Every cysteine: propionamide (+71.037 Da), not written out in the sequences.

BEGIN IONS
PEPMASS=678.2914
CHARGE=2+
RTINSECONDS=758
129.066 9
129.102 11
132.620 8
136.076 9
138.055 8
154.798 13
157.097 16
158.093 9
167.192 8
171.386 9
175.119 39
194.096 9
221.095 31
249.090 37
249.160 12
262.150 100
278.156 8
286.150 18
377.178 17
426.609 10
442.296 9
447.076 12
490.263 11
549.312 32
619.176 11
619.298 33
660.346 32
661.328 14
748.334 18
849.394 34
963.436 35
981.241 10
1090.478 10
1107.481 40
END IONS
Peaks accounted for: 175.119: y1 +R | 262.150: y2 +S | 377.178: y3 +D | 490.263: y4 +I | 619.298: y5 +E | 748.334: y6 +E | 849.394: y7 +T | 963.436: y8 +N | 1107.481: y10 +GS | 249.090: b2 +M[+15.9949]T | 158.093: y1-17 | 1090.478: y10-17 | 221.095: a2
Putative peptide: M[+15.9949]TGSNTEEIDSR
Estimated probability: 99%
Modifications: oxidation on M1
Matched intensity: 61%
Cleavages seen: 9 of 11
From protein: Oxidation resistance protein 1 (OXR1, Q8N573)
Residues: 304-315
Precursor neutral mass: 1354.568 Da
Stretches of unproven order: M1-T2, G3-S4

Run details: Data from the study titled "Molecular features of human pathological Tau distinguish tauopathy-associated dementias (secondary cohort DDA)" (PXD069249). The sample originates from Homo sapiens. Brain homogenised, sarkosyl-insoluble fraction isolated, FASP digestion with trypsin, C18 desalting; nanoLC (120 min gradient, C18) on Q Exactive, label-free DDA with HCD. Recorded for this sample: material: brain tissue, Brodmann area 39; extract: sarkosyl-insoluble fraction; clinical group: progressive supranuclear palsy. The peptides come from proteins digested with trypsin. The fragmentation method was HCD, and the measurements were made on Q Exactive HF.